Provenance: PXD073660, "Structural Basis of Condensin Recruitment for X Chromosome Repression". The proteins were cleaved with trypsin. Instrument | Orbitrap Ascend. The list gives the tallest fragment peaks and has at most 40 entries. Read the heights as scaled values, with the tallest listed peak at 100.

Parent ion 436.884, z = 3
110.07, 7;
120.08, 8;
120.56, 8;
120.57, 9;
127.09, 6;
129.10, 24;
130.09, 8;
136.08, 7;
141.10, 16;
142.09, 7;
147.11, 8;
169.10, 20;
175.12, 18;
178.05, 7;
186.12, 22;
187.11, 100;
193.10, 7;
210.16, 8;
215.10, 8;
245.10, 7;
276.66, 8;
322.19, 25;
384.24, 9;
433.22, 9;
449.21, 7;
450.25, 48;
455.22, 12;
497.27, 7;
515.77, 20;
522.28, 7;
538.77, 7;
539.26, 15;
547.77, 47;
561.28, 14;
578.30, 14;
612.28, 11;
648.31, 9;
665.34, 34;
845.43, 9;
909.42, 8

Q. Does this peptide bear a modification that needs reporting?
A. Yes, carbamidomethylation on K3 and oxidation on M5.

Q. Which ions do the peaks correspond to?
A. [(187.11, "a(2)"), (450.25, "y(3)"), (547.77, "y(8)++"), (665.34, "y(5)"), (322.19, "y(2)"), (515.77, "y(8)-CH4SO++"), (175.12, "y(1)"), (539.26, "y(8)-NH3++"), (578.30, "y(4)"), (561.28, "y(4)-NH3"), (455.22, "y(7)++"), (845.43, "y(7)-CH4SO"), (648.31, "y(5)-NH3"), (433.22, "y(3)-NH3"), (120.08, "imm(F)"), (215.10, "b(2)"), (909.42, "y(7)"), (538.77, "y(8)-H2O++"), (245.10, "int. PM(+15.99)"), (497.27, "b(4)")]

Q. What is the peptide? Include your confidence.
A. DVK(+57.02)PM(+15.99)SQQFR
How sure: 85%
Other candidates: other (15%)

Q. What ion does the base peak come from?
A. The peak at m/z 187.11 is the ion a(2), which here means the first 2 residues (DV), charge 1+, minus CO.

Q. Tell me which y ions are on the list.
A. y1, y2, y3, y4, y5, y7 and y8.

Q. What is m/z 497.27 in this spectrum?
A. m/z 497.27 is due to b(4), that is, the first 4 residues (DVKP), charge 1+.

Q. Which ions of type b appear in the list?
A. b2 and b4.